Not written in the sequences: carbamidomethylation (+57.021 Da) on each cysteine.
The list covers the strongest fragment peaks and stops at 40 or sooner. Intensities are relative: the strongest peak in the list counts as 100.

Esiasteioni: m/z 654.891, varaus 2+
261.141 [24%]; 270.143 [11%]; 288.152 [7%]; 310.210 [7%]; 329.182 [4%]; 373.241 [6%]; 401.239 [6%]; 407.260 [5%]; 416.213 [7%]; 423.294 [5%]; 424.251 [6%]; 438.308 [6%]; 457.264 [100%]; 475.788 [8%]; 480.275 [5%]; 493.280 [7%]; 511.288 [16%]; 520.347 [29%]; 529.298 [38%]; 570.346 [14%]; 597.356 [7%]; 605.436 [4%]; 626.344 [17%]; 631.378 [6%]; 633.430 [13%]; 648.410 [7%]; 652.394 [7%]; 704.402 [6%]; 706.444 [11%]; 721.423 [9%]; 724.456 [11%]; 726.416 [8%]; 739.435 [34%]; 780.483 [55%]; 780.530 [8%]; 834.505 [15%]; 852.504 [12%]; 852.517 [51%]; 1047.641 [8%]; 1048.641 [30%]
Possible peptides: {"LSSLQPLLPVLE": 0.99}
Chemical formula: C61H105N13O18 | Theoretical neutral mass: 1307.7701 Da | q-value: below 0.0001 | Protein: Chaperonin GroEL (groEL, B8H163) | Position in protein: 227-238 | Specificity: one end was not made by the enzyme | Residues whose order the peaks leave open: L1-S3, P9-V10, L11-E12
Annotated peaks: 261.141 is y2; 457.264 is y4; 570.346 is y5; 780.483 is y7; 288.152 is b3; 401.239 is b4; 529.298 is b5; 626.344 is b6; 739.435 is b7; 852.517 is b8; 1048.641 is b10; 270.143 is b3-H2O; 511.288 is b5-H2O; 721.423 is b7-H2O; 834.505 is b8-H2O; 373.241 is a4; 310.210 is int. LPV; 329.182 is int. SLQ; 416.213 is int. SSLQ; 423.294 is int. LLPV; 520.347 is int. PLLPV; 633.430 is int. PLLPVL

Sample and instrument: Species: Caulobacter vibrioides NA1000. Recorded for this sample: strain: NA1000; medium: PYE. The proteins were cleaved with trypsin. The spectra were recorded on timsTOF Pro.